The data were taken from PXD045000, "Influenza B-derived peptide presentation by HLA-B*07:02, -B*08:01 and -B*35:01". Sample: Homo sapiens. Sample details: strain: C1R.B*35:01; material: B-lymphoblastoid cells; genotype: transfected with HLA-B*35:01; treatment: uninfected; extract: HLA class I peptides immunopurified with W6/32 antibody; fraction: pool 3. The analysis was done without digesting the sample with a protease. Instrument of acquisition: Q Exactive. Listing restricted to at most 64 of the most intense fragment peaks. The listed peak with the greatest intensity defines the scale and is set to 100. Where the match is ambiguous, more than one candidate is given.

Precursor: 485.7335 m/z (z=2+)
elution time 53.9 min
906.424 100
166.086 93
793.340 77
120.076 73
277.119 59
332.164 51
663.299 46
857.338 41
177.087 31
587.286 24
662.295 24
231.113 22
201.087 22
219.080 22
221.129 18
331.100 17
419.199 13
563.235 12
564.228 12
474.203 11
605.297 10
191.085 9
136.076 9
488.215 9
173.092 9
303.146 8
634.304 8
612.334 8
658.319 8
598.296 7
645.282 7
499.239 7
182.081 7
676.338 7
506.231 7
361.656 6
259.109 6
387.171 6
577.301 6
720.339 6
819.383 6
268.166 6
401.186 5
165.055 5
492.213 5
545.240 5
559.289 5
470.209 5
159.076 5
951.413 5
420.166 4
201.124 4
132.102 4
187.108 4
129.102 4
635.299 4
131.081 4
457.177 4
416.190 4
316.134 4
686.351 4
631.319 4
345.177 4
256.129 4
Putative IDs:
1. M[Oxidation]AISSVAEF	high, 99%
PTMs: oxidation on M1 | Formula: C42H67N9O15S | Calculated monoisotopic mass: 969.4477 Da | Intensity explained: 33% | Backbone bonds with an ion: 7 of 8
Explained peaks: 166.086 (y1), 191.085 (a2), 219.080 (b2), 268.166 (b3-CH4SO), 277.119 (y2-H2O), 332.164 (b3), 345.177 (int. SSVA), 401.186 (b4-H2O), 419.199 (b4), 488.215 (b5-H2O), 506.231 (b5), 577.301 (a6), 587.286 (b6-H2O), 605.297 (b6), 612.334 (b7-CH4SO), 658.319 (b7-H2O), 676.338 (b7)